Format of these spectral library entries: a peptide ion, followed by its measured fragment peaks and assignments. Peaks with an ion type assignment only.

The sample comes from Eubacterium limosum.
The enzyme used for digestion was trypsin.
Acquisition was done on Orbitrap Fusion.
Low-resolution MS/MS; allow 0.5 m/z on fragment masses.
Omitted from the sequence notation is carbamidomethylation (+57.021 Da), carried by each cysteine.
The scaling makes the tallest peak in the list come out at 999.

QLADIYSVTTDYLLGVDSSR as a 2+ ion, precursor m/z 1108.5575
349.13=54 [y(3)]
464.25=708 [y(4)]
465.28=85 [y(4) isotope]
563.39=82 [y(5)]
620.31=549 [y(6)]
621.28=49 [y(6) isotope]
687.34=87 [b(6)-NH3]
733.41=197 [y(7)]
734.38=37 [y(7) isotope]
846.53=66 [y(8)]
873.58=78 [b(8)-NH3]
974.55=26 [b(9)-NH3]
1009.54=96 [y(9)]
1010.50=30 [y(9) isotope]
1075.65=26 [b(10)-NH3]
1124.68=55 [y(10)]
1125.53=22 [y(10) isotope]
1190.51=59 [b(11)-NH3]
1191.50=17 [b(11)-NH3 isotope]
1225.67=25 [y(11)]
1326.75=234 [y(12)]
1327.72=87 [y(12) isotope]
1352.81=111 [b(12)-H2O]
1353.64=124 [b(12)-NH3]
1354.62=33 [b(12)-NH3 isotope]
1466.80=228 [b(13)-NH3]
1467.80=95 [b(13)-NH3 isotope]
1512.86=97 [y(14)]
1513.85=31 [y(14) isotope]
1579.84=609 [b(14)-NH3]
1580.73=209 [b(14)-NH3 isotope]
1636.94=65 [b(15)-NH3]
1637.94=26 [b(15)-NH3 isotope]
1735.89=999 [b(16)-NH3]
1736.88=529 [b(16)-NH3 isotope]
1937.98=48 [b(18)-NH3]
Confidence in the match: 0.99

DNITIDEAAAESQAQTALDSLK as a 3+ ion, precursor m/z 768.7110
343.09=238 [b(3)]
347.24=185 [y(3)]
444.18=263 [b(4)]
462.23=405 [y(4)]
539.25=518 [b(5)-H2O]
575.34=391 [y(5)]
646.20=399 [y(12)++ or y(6)]
672.33=133 [b(6)]
681.28=351 [y(13)++]
715.79=495 [b(14)++]
752.51=272 [y(15)++]
865.62=855 [b(17)++]
874.65=999 [y(17)++]
875.44=645 [y(8)]
876.43=309 [y(8) isotope]
922.17=719 [b(18)++]
931.17=371 [y(18)++]
943.44=240 [b(9)]
946.54=341 [y(9)]
947.61=234 [y(9) isotope]
981.32=567 [y(19)++]
1014.43=405 [b(10)]
1015.58=114 [b(10) isotope]
1038.26=384 [y(20)++]
1079.77=112 [b(21)++]
1143.58=283 [b(11) or y(11)-H2O]
Confidence in the match: 0.99

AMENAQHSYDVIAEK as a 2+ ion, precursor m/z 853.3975
347.21=357 [y(3)]
446.14=65 [b(4)]
460.34=284 [y(4)]
461.35=93 [y(4) isotope]
500.25=64 [b(5)-NH3]
517.35=209 [b(5)]
559.42=825 [y(5)]
560.39=217 [y(5) isotope]
628.35=164 [b(6)-NH3]
645.41=86 [b(6)]
674.40=151 [y(6)]
675.44=64 [y(6) isotope]
688.13=701 [y(12)++]
716.03=118 [b(13)++]
752.60=529 [y(13)++]
764.42=55 [b(7)-H2O]
782.37=283 [b(7)]
837.55=271 [y(7)]
838.56=120 [y(7) isotope]
844.77=909 [precursor-H2O++]
869.41=157 [b(8)]
924.54=717 [y(8)]
925.47=393 [y(8) isotope]
1014.55=62 [b(9)-H2O]
1032.53=66 [b(9)]
1043.54=91 [y(9)-H2O]
1044.61=92 [y(9)-NH3]
1061.60=999 [y(9)]
1062.58=687 [y(9) isotope]
1130.47=85 [b(10)-NH3]
1147.52=888 [b(10)]
1148.49=512 [b(10) isotope]
1172.64=317 [y(10)-NH3]
1173.71=180 [y(10)-NH3 isotope]
1189.63=253 [y(10)]
1190.75=132 [y(10) isotope]
1229.57=96 [b(11)-NH3]
1230.66=78 [b(11)-NH3 isotope]
1246.58=678 [b(11)]
1247.61=347 [b(11) isotope]
1260.71=190 [y(11)]
1261.79=115 [y(11) isotope]
1341.57=66 [b(12)-H2O]
1342.68=79 [b(12)-NH3]
1359.71=802 [b(12)]
1360.67=575 [b(12) isotope]
1374.79=84 [y(12)]
1375.66=75 [y(12) isotope]
1430.79=412 [b(13)]
1431.68=254 [b(13) isotope]
1542.72=68 [b(14)-NH3]
1559.77=202 [b(14)]
Confidence in the match: 0.99

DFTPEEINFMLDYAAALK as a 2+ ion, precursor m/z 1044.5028
751.34=98 [y(7)]
863.22=999 [y(15)++]
946.36=52 [b(8)]
995.51=67 [y(9)]
996.51=40 [y(9) isotope]
1035.77=108 [precursor-H2O++]
1075.46=20 [b(9)-H2O]
1142.66=23 [y(10)]
1206.63=47 [b(10)-H2O]
1224.69=31 [b(10)]
1256.76=185 [y(11)]
1257.69=112 [y(11) isotope]
1369.72=28 [y(12)]
1480.78=18 [y(13)-H2O]
1498.73=24 [y(13)]
1499.78=19 [y(13) isotope]
1724.92=77 [y(15)]
1725.79=65 [y(15) isotope]
1757.85=21 [b(15)]
Confidence in the match: 0.99

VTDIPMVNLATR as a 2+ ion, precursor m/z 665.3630
276.21=11 [y(2)]
298.17=67 [b(3)-H2O]
316.18=143 [b(3)]
401.28=245 [a(4)]
429.26=244 [b(4)]
430.22=33 [b(4) isotope]
451.47=53 [y(8)++]
507.88=27 [y(9)++]
574.36=40 [y(5)]
639.43=44 [b(6)-H2O]
656.56=90 [precursor-H2O++]
756.38=26 [b(7)]
901.56=999 [y(8)]
902.53=396 [y(8) isotope]
1129.64=45 [y(10)]
1130.70=27 [y(10) isotope]
Confidence in the match: 0.99

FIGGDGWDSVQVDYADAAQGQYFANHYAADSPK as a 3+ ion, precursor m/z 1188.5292
588.24=76 [y(6)]
785.04=128 [y(14)++]
848.30=56 [b(8)]
884.90=176 [y(16)++]
919.93=85 [y(17)++]
977.64=172 [y(18)++]
1002.49=67 [y(9)]
1013.38=154 [y(19)++]
1034.63=96 [b(10)]
1101.87=271 [y(31)+++]
1162.56=46 [b(11)]
1220.64=87 [y(11)]
1261.69=102 [b(12)]
1265.85=788 [y(23)++]
1315.32=201 [y(24)++]
1359.00=714 [y(25)++]
1359.61=305 [b(13)-NH3]
1376.61=55 [b(13)]
1383.71=77 [y(12)]
1407.44=133 [b(26)++ or y(26)-H2O++]
1416.56=999 [y(26)++]
1509.50=245 [y(27)++]
1537.99=307 [y(28)++]
1568.90=96 [y(14)]
1617.54=188 [b(30)++]
Confidence in the match: 0.99